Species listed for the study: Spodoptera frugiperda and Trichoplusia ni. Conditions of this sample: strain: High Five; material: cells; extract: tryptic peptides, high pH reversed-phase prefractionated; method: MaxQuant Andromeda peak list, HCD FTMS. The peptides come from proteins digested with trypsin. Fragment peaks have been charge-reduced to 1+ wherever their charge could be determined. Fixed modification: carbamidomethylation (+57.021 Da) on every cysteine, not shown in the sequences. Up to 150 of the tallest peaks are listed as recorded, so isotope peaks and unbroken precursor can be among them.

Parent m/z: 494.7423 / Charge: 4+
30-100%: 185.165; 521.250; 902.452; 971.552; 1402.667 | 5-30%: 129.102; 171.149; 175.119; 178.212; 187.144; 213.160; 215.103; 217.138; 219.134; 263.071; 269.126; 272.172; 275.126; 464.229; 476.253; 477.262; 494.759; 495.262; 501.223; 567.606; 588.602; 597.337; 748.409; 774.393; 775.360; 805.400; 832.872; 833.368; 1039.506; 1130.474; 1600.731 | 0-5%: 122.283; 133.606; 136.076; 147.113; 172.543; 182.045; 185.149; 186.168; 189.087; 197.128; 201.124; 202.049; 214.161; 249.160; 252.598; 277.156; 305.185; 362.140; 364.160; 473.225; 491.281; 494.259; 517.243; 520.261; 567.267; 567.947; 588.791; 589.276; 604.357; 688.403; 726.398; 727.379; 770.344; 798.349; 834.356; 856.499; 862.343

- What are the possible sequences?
  1. LVVDM(+15.99)PEHHPGNLGGTMR (prob. 99%)

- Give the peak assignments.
  * 175.119 = y1+
* 185.165 = a2+
* 186.168 = a2+ isotope
* 213.160 = b2+
* 214.161 = b2+ isotope
* 215.103 = internal VD
* 263.071 = internal DM(+15.99)
* 269.126 = internal PGN
* 275.126 = internal HH
* 362.140 = internal VDM(+15.99)
* 364.160 = internal PEH
* 464.229 = y4+
* 501.223 = internal PEHH
* 517.243 = y14+++
* 520.261 = y10++
* 521.250 = y5+
* 588.602 = y16+++
* 588.791 = y11++
* 775.360 = y14++
* 805.400 = y8+
* 832.872 = y15++
* 833.368 = y15++ isotope
* 902.452 = y9+
* 1039.506 = y10+
* 1402.667 = y13+
* 1600.731 = y15-CH4SO+

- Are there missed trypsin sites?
  No, none.

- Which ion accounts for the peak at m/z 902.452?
  The peak at m/z 902.452 belongs to y9+, i.e. the last 9 residues (PGNLGGTMR), charge 1+.